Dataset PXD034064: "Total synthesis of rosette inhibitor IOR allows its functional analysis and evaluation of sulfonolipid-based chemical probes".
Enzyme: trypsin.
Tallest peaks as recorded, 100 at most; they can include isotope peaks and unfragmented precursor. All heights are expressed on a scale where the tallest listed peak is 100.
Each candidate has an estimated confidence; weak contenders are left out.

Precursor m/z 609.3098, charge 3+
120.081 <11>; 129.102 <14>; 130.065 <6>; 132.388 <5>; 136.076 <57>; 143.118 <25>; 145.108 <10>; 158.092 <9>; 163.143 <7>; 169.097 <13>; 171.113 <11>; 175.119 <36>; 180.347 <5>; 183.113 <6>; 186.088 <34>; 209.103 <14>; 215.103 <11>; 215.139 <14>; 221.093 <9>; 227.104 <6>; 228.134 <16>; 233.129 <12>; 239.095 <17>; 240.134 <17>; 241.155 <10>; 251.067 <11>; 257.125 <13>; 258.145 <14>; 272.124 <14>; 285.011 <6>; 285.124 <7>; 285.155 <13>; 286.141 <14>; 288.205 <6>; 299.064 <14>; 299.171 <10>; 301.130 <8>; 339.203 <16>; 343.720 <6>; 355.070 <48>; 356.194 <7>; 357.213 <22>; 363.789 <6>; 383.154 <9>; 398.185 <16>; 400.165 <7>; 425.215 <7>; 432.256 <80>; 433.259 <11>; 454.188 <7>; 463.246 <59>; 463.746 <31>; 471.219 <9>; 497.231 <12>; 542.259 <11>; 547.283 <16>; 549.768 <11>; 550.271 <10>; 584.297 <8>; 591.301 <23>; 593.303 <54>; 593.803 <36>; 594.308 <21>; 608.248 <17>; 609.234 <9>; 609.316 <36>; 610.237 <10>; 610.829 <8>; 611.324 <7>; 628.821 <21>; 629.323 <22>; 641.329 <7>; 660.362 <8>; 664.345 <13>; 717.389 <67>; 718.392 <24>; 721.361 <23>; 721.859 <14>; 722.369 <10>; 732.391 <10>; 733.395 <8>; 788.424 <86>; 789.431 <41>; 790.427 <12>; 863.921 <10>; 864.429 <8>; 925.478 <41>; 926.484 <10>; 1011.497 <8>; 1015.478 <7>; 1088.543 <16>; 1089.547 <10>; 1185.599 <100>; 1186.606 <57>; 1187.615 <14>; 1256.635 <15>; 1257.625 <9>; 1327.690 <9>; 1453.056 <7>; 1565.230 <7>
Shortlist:
  VN[Deamidated]GINAAPYHAGLDSAVR (confidence 99%)
Chemical formula: C79H124N24O26 | Monoisotopic mass: 1824.9119 Da | Error: -2.3 ppm | Cleavages seen: 15 of 17 | Protein: DNA helicase RecQ (GCM10007049_38190, A0A918QCK0) | Species: Echinicola pacifica | Precursor neutral mass: 1824.908 Da | Residues the ladder does not order: S15-V17
Assigned peaks: 136.076 [Y immonium] | 143.118 [internal-GI-CO] | 158.092 [y1-NH3] | 169.097 [internal-AP] | 171.113 [internal-GI] | 175.119 [y1] | 186.088 [internal-NA] | 209.103 [internal-HA] | 215.103 [b2] | 228.134 [internal-IN] | 240.134 [internal-AAP] | 257.125 [internal-NAA] | 258.145 [internal-SAV] | 272.124 [b3] | 285.155 [internal-GIN] | 286.141 [internal-N[Deamidated]GI] | 299.171 [internal-INA] | 301.130 [internal-YH] | 356.194 [internal-GINA] | 398.185 [internal-PYH] | 432.256 [y4] | 433.259 [y4 iso1] | 463.246 [y9^2+] | 463.746 [y9^2+ iso1] | 547.283 [y5] | 584.297 [y11-H2O^2+] | 593.303 [y11^2+] | 593.803 [y11^2+ iso1] | 594.308 [y11^2+ iso2] | 628.821 [y12^2+] | 629.323 [y12^2+ iso1] | 641.329 [b7] | 660.362 [y6] | 664.345 [y13^2+] | 717.389 [y7] | 718.392 [y7 iso1] | 721.361 [y14^2+] | 721.859 [y14^2+ iso1] | 788.424 [y8] | 789.431 [y8 iso1] | 790.427 [y8 iso2] | 863.921 [y17^2+] | 864.429 [y17^2+ iso1] | 925.478 [y9] | 926.484 [y9 iso1] | 1088.543 [y10] | 1089.547 [y10 iso1] | 1185.599 [y11] | 1186.606 [y11 iso1] | 1187.615 [y11 iso2] | 1256.635 [y12]